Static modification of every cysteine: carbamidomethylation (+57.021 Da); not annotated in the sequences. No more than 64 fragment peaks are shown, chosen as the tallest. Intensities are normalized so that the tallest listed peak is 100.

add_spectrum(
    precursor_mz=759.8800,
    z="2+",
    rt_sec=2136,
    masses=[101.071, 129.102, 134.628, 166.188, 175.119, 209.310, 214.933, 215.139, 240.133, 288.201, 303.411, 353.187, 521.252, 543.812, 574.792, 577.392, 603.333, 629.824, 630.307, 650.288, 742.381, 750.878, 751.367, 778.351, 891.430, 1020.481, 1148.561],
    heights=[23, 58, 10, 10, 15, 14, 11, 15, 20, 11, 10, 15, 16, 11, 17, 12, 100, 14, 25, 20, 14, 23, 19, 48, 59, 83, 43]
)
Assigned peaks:
* 175.119 = y1 +R
* 521.252 = y4 +QMS
* 650.288 = y5 +E
* 778.351 = y6 +Q
* 891.430 = y7 +L
* 1020.481 = y8 +E
* 1148.561 = y9 +K
* 574.792 = y9(2+)
* 629.824 = y10-18(2+)
* 630.307 = y10-17(2+)
* 353.187 = b3-18
* 215.139 = a2
* 750.878 = parent-18(2+)
* 751.367 = parent-17(2+)
* 101.071 = Imm-Q
Sequences that fit:
#1 ELQKELQEQMSR: firm
Matched intensity: 61% | Backbone bonds with an ion: 7 of 11 | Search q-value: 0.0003 | Organism: Homo sapiens

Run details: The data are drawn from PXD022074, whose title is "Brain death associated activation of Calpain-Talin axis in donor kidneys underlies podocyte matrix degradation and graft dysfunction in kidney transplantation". Sample: Homo sapiens. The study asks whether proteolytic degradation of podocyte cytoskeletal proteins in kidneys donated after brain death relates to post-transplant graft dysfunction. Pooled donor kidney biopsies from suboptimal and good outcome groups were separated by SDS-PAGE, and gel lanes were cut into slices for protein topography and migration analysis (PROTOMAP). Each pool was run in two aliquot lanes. The sample: run type: fraction series; material: kidney cortex biopsy, pooled; fraction: gel slice 14. The protease here was trypsin. The measurements were made on Q Exactive HF.